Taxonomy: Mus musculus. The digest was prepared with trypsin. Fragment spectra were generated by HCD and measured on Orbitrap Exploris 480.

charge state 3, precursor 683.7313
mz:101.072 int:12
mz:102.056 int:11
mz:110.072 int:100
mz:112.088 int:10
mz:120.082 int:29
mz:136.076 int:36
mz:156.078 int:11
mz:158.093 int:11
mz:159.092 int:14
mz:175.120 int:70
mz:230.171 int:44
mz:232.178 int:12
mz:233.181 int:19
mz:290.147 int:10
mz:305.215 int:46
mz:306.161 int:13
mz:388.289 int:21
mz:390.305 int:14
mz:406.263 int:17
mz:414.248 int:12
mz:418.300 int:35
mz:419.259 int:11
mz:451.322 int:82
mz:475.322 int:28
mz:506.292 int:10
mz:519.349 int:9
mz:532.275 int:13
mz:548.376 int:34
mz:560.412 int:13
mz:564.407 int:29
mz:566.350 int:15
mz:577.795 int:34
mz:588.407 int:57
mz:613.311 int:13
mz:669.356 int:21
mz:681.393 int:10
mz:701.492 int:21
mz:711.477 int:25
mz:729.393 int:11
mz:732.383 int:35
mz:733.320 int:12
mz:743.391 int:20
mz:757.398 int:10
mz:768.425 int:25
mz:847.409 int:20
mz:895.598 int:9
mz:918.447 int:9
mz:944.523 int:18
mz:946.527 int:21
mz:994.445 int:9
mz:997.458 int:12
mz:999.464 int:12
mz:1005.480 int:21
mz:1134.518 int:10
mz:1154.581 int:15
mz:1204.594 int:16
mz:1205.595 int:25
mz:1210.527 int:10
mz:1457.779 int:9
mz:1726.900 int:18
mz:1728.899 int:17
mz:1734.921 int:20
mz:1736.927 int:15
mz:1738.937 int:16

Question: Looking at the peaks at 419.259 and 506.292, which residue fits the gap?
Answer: The difference is 87.033, which corresponds to serine (S), residue mass 87.032.

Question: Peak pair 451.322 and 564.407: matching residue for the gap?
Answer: Taking the difference yields 113.085, in agreement with leucine or isoleucine (L/I), residue mass 113.084.

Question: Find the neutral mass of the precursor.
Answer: 2048.172 Da [(m/z − 1.00728) × 3].

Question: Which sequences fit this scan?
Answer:
* (tmtpro)-NSYVRDDAIFIK(tmtpro) | 99%

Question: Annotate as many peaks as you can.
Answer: 112.09 -> imm R-17 | 120.08 -> imm F | 136.08 -> imm Y | 305.22 -> cleaved tag | 419.26 -> b_1 | 451.32 -> y_1 | 506.29 -> b_2 | 564.41 -> y_2 | 577.80 -> b_7^2 | 613.31 -> b_8^2 | 669.36 -> b_3 | 711.48 -> y_3 | 743.39 -> b_10^2 | 768.43 -> b_4 | 895.60 -> y_5 | 1154.58 -> b_7
Likely co-fragmented peptide: (tmtpro)-LGLLSQESADGYSHLR [z=3] - 175.12 -> y_1 | 475.32 -> b_2 | 588.41 -> b_3 | 701.49 -> b_4 | 732.38 -> y_6 | 847.41 -> y_7 | 918.45 -> y_8 | 1005.48 -> y_9 | 1134.52 -> y_10